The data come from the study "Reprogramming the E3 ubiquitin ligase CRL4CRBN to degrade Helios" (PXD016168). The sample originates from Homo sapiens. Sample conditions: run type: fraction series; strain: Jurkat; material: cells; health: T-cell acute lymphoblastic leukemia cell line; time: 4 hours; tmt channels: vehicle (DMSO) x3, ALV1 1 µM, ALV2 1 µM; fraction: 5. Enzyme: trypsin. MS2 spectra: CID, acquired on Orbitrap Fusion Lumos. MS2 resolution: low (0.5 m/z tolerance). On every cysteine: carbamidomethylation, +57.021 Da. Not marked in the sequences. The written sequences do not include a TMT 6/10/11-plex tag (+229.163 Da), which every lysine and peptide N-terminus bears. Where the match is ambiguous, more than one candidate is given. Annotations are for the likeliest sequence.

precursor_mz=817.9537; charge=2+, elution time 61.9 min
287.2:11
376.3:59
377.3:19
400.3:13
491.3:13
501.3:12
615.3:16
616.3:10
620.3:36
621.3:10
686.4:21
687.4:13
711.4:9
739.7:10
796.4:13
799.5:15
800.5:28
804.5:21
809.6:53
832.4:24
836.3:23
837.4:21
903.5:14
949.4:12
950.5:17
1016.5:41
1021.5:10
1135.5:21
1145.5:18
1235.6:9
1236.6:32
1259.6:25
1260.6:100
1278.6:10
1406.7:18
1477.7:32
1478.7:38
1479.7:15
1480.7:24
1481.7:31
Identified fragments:
* 376.3 = y(1) +K
* 491.3 = y(2) +D
* 620.3 = y(3) +E
* 836.3 = y(5) +SE
* 949.4 = y(6) +L
* 1235.6 = y(9) +TNA
* 287.2 = b(1) +G
* 400.3 = b(2) +I
* 501.3 = b(3) +T
* 615.3 = b(4) +N
* 686.4 = b(5) +A
* 799.5 = b(6) +L
* 1259.6 = b(10)
* 377.3 = y(1) isotope
* 621.3 = y(3) isotope
Peptide candidates:
1) GITNALSEEDK 0.99
Mass error: -0.0 ppm | Intensity explained: 32% | Bonds covered: 9 of 10 | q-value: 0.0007 | Protein's organism: Homo sapiens | Measured neutral mass: 1633.893 Da | Cleavage: one end was not made by the enzyme | Order not fixed by the main ion series: S7-E8